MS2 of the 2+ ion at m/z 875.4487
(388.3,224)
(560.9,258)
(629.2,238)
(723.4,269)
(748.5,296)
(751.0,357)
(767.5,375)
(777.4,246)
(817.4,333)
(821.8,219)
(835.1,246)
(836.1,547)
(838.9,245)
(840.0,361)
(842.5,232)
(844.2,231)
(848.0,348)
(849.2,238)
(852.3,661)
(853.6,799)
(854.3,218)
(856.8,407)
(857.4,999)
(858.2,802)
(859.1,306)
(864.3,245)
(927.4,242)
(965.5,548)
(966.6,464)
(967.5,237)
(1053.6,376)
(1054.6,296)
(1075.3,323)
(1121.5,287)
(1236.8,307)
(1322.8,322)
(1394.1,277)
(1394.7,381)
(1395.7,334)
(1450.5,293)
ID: ELISADGVIESTFSPGK
Confidence in the match: 90%
Mods: none; Formula: C77H124N18O28; Theoretical neutral mass: 1748.8832 Da; Intensity explained: 23%; Source protein: Lipoxygenase (KP509_04G085100, A0A8T2UYV8); Protein's organism: Ceratopteris richardii; Stretches of unproven order: E1-I3, S4-A5, G7-V8, S11-F13, S14-K17
Fragment ions: {"388.3": "y4", "629.2": "b6", "723.4": "y7", "852.3": "y8", "965.5": "y9", "1121.5": "y11", "1236.8": "y12", "1394.7": "y14", "1395.7": "y14 isotope"}

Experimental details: Sampled organism(s): Ceratopteris richardii. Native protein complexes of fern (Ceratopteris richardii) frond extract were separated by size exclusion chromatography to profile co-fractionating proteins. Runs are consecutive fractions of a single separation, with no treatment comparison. Sample conditions: run type: fraction series; material: frond extract; extract: native extract, size exclusion chromatography. The peptides result from digestion with trypsin. Instrument | Orbitrap Fusion. Fragment masses are of low resolution, good to about 0.5 m/z.